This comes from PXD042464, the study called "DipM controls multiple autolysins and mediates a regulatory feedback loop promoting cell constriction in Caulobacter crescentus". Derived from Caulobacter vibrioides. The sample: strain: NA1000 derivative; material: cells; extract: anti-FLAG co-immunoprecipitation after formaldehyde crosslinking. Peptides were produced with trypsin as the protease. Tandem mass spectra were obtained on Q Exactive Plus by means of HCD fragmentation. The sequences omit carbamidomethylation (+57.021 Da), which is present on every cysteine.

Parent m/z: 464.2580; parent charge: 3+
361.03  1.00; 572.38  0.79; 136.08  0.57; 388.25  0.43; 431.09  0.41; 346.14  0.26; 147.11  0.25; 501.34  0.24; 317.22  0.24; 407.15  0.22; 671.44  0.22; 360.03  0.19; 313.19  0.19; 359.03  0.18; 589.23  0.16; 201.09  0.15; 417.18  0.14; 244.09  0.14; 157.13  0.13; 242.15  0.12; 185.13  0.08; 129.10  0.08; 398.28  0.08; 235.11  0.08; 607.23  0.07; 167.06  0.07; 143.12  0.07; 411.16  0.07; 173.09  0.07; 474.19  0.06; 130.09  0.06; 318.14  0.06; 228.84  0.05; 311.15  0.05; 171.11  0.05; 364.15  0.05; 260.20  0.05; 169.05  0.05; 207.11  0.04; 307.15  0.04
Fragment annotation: 147.11 = y1 +K | 260.20 = y2 +L | 317.22 = y3 +G | 388.25 = y4 +A | 501.34 = y5 +L | 572.38 = y6 +A | 671.44 = y7 +V | 201.09 = b2 +EA | 364.15 = b3 +Y | 607.23 = b6 +AGD | 129.10 = y1-H2O | 130.09 = y1-NH3 | 346.14 = b3-H2O | 417.18 = b4-H2O | 474.19 = b5-H2O | 589.23 = b6-H2O | 173.09 = a2 | 143.12 = internal VA-CO | 157.13 = internal AL-CO | 171.11 = internal VA | 185.13 = internal AL | 207.11 = internal AY-CO | 235.11 = internal AY | 242.15 = internal LAG | 244.09 = internal AGD | 313.19 = internal ALAG | 407.15 = internal YAGD | 136.08 = Imm-Y
Rank 1: EAYAGDIVALAGLK, confident
Modified residues: none
Theoretical neutral mass: 1389.7504 Da
Matched intensity: 69%
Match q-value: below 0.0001
Protein: Elongation factor G (fusA, B8H414)
Position in protein: 368-381
Measured neutral mass: 1389.752 Da
Residues whose order the peaks leave open: E1-A2, A4-D6